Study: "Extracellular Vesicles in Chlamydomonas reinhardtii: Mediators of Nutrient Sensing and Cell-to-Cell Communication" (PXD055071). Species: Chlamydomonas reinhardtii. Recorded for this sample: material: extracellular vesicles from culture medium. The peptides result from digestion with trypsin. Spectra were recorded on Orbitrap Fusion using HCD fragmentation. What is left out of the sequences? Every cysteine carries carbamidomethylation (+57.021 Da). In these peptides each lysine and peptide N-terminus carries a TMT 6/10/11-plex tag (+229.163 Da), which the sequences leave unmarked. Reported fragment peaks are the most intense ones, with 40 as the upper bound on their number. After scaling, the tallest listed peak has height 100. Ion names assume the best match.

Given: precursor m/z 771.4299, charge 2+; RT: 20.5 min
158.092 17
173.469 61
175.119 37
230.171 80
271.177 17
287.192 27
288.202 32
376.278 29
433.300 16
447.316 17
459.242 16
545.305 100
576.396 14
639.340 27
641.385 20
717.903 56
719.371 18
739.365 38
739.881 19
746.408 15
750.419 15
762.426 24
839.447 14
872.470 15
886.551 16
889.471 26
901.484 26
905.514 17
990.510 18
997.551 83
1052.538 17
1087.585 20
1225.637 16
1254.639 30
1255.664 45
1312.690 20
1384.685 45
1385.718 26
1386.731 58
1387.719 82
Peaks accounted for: 175.119 [y1], 288.202 [y2], 545.305 [y5], 901.484 [y9], 1087.585 [y11], 1255.664 [y13], 287.192 [b1], 641.385 [b5], 997.551 [b9], 1254.639 [b12], 158.092 [y1-NH3], 271.177 [y2-NH3], 762.426 [prec-H2O^2+], 230.171 [cleaved tag]
Proposed sequence: GPASVGALDAGELR, probability 90%
Chemical formula: C63[13C]4H113N18[15N]O22 | Theoretical neutral mass: 1540.8412 Da | Mass error: +2.6 ppm | Backbone bonds with an ion: 6 of 13 | Protein match: Uncharacterized protein (CHLRE_04g225200v5, A0A2K3DUK2) | Protein's organism: Chlamydomonas reinhardtii